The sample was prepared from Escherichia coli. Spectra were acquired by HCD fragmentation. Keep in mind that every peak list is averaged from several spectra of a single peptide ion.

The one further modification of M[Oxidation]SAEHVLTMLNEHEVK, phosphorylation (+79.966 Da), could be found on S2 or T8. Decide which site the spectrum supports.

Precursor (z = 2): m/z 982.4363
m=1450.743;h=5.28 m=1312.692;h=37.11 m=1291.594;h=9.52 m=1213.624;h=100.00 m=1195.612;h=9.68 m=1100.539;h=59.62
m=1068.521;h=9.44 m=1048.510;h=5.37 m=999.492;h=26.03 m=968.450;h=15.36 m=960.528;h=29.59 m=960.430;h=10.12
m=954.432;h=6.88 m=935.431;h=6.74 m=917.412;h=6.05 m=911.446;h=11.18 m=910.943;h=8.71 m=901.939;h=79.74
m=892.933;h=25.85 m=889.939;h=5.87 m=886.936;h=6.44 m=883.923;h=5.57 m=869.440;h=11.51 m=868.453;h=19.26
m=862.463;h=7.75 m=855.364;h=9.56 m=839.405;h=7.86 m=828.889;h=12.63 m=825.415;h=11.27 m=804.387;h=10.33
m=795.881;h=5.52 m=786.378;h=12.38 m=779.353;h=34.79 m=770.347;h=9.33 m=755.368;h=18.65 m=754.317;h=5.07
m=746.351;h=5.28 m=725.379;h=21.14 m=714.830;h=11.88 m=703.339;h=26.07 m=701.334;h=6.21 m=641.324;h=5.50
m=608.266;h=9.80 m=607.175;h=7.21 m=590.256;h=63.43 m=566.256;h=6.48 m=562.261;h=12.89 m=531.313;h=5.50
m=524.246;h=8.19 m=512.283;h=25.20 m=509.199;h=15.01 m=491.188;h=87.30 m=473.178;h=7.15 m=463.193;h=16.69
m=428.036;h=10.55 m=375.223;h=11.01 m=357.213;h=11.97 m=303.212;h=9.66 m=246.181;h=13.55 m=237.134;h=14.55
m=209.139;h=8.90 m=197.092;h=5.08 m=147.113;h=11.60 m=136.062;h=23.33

The peptide is M[Oxidation]S[Phospho]AEHVLTMLNEHEVK; the site is S2. With the modification on S2 there is a fit to y9 at 1100.539, y10 at 1213.624 and y11 at 1312.692; with it on T8 there is not.

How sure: secure, 99%
Assigned peaks: {"y1": 147.113, "y2": 246.181, "y3": 375.223, "y4": 512.283, "y5": 641.324, "y6": 755.368, "y7": 868.453, "y8": 999.492, "y9": 1100.539, "y10": 1213.624, "y11": 1312.692, "y12++": 725.379, "y14++": 825.415, "y3-H2O": 357.213, "y10-H2O": 1195.612}